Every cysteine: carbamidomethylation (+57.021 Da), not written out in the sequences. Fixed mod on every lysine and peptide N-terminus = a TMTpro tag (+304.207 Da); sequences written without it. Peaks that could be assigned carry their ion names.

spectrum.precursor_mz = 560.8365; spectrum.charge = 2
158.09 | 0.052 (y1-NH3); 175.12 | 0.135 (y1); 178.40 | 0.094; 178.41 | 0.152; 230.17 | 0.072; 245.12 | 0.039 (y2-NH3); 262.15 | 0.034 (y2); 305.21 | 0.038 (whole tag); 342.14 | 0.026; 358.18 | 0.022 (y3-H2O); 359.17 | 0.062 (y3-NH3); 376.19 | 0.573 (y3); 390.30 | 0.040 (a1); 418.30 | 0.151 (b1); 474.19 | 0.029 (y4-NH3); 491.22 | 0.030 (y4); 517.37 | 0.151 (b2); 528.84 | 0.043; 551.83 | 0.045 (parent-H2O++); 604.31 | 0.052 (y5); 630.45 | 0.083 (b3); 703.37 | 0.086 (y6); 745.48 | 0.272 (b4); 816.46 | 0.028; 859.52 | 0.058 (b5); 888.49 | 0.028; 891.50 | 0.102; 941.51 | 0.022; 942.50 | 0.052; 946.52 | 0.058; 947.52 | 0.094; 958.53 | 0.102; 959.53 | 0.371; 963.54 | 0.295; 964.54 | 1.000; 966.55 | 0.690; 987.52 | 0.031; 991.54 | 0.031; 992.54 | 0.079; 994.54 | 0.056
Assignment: LVLDNSR
Probability: 0.99
Theoretical neutral mass: 1119.6573 Da
Mass error: +1.1 ppm
Intensity explained: 36%
Bonds covered: 6 of 6
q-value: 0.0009
Observed mass: 1119.658 Da
Specificity: one end was not made by the enzyme
Order not shown by the fragments: none

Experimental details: The sample was prepared from Homo sapiens. Sample conditions: strain: HCT116; material: cell lysate; extract: soluble fraction after 48-58 °C heat gradient; multiplexed treatments: water control, O-acetyl-ADP-ribose, ADP-ribose, nicotinamide, NAD, AMP (1 mM each). Protease: trypsin. The instrument in this experiment was Orbitrap Fusion Lumos; ions were fragmented by HCD.